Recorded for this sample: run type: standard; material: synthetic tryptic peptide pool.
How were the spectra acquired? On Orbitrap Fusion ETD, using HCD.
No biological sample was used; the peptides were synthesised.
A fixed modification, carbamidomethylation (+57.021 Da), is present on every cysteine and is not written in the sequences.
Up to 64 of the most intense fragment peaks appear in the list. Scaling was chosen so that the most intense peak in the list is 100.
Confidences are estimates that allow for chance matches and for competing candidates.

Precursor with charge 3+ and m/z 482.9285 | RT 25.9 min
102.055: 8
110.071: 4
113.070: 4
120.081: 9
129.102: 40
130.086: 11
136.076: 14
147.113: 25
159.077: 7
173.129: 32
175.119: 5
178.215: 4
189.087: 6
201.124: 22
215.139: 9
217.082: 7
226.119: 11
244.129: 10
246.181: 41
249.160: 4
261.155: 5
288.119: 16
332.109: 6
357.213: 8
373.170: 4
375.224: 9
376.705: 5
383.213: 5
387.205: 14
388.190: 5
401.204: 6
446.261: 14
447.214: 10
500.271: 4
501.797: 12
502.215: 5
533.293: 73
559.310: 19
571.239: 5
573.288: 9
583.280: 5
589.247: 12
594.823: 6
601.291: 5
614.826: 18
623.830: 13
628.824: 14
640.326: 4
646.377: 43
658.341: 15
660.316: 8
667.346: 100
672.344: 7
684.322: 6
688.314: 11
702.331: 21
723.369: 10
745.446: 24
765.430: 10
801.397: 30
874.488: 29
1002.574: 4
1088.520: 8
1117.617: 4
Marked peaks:
ion	m/z
y1 +K	147.113
y2 +V	246.181
y3 +E	375.224
y4 +A	446.261
y5 +S	533.293
y6 +L	646.377
y7 +V	745.446
y8 +E	874.488
y9²⁺ +K	501.797
y10 +D	1117.617
y10²⁺	559.310
y11²⁺ +E	623.830
y12²⁺ +S	667.346
b2 +LS	201.124
b5 +EDK	573.288
b6 +E	702.331
b7 +V	801.397
b7²⁺	401.204
y1-H2O	129.102
y1-NH3	130.086
y3-H2O	357.213
y11-H2O²⁺	614.826
y12-H2O²⁺	658.341
b6-H2O	684.322
a2	173.129
int. SA	159.077
int. SE-CO	189.087
int. SE	217.082
int. DK	244.129
int. SAE	288.119
int. SED	332.109
int. EDK	373.170
int. EDKE	502.215
immonium E	102.055
Assignment: LSEDKEVLSAEVK
Match probability: 0.99
Modified residues: none
Chemical formula: C62H107N15O24
Explained intensity: 76%
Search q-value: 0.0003
Precursor neutral mass: 1445.764 Da
Cleavage: one end was not made by the enzyme
Order not fixed by the main ion series: none